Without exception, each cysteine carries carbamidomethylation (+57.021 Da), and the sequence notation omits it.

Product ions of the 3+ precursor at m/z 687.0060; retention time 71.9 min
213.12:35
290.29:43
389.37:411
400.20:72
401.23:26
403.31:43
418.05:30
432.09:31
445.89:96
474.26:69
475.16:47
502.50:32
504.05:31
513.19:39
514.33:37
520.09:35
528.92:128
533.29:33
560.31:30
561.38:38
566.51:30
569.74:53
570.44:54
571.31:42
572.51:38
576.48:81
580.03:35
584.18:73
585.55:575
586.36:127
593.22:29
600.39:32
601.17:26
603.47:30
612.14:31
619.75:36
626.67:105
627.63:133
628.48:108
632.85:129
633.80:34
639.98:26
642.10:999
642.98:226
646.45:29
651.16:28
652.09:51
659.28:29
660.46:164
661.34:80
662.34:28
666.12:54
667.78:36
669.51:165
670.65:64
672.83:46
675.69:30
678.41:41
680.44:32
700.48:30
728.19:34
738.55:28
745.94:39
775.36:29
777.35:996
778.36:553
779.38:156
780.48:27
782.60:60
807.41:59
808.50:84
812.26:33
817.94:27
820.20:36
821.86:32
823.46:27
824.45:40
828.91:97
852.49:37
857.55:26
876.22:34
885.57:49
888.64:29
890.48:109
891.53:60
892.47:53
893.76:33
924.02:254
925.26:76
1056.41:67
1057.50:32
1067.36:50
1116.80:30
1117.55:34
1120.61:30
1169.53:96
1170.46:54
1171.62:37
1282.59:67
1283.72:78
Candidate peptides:
1. IDHDSPDLYLLPFDQDR (99%)
Elemental formula: C92H135N23O31; Calculated mass: 2057.9694 Da; Mass error: +13.0 ppm; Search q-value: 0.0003
Fragment annotation:
290.29 y2
533.29 y4
680.44 y5
777.35 y6
389.37 y6^2
890.48 y7
445.89 y7^2
1056.41 b9
528.92 b9^2
1169.53 b10
585.55 b10^2
1282.59 b11
642.10 b11^2
400.20 y3-H2O
576.48 b10-H2O^2
632.85 b11-H2O^2
778.36 y6 isotope
891.53 y7 isotope
1057.50 b9 isotope
1170.46 b10 isotope

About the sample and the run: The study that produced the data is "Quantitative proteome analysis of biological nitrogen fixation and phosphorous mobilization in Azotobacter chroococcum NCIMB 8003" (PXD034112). Sample details: organism: Azotobacter chroococcum; strain: NCIMB 8003; material: cells. Proteolytic enzyme: trypsin. Which instrument and fragmentation? Orbitrap Fusion and CID. Fragment masses are of low resolution, good to about 0.5 m/z.